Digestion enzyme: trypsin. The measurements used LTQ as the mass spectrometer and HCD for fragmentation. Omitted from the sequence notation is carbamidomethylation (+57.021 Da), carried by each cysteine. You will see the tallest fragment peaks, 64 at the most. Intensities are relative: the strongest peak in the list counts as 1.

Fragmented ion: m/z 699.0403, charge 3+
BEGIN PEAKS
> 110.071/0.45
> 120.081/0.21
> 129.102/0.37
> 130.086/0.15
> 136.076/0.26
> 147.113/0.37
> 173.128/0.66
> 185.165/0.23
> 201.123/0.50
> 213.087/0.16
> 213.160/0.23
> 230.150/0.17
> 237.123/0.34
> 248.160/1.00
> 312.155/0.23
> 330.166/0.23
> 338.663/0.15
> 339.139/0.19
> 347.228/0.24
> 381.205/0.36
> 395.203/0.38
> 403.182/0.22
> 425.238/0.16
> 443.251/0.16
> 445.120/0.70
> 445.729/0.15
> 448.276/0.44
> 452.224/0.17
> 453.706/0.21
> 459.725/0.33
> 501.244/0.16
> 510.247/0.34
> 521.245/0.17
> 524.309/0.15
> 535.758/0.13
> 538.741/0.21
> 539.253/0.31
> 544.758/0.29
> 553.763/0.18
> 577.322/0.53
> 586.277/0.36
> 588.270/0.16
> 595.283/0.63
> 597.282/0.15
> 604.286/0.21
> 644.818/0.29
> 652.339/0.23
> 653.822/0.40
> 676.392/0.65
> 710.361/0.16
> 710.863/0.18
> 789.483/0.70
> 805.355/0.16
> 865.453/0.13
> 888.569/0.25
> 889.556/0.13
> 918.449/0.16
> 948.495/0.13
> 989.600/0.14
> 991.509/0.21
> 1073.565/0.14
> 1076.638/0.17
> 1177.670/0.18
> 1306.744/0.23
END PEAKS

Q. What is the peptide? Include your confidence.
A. {"LSGGHSLHETSTVLVETVTK": "99%"}

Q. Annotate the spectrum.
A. 248.16 (y2+); 789.48 (y7+); 173.13 (a2+); 676.39 (y6+); 595.28 (b12-H2O++); 577.32 (y5+); 201.12 (b2+); 110.07 (Imm-H); 448.28 (y4+); 653.82 (b13++); 395.20 (b8++); 147.11 (y1+); 129.10 (y1-H2O+); 510.25 (b10++); 459.73 (b9++); 539.25 (b6+); 544.76 (b11-H2O++); 644.82 (b13-H2O++); 347.23 (y3+); 185.17 (VL-CO internal); 213.16 (VL internal); 330.17 (VET internal); 312.16 (VET-H2O internal); 652.34 (b7+); 991.51 (y19++); 604.29 (b12++); 339.14 (SGGH internal); 553.76 (b11++); 710.86 (b14++ isotope); 1177.67 (y11+); 230.15 (a3+); 452.22 (b5+); 521.25 (b6-H2O+); 710.36 (b14++); 501.24 (b10-H2O++); 918.45 (b9+); 443.25 (LVET internal); 130.09 (y1-NH3+); 989.60 (y9+)

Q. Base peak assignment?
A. The peak at m/z 248.160 is y2+: the last 2 residues (TK), charge 1+.

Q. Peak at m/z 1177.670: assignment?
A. The peak at m/z 1177.670 is assigned to y11+, which represents the last 11 residues (TSTVLVETVTK), charge 1+.

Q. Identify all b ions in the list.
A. b2, b5, b6, b7, b8, b9, b10, b11, b12, b13 and b14.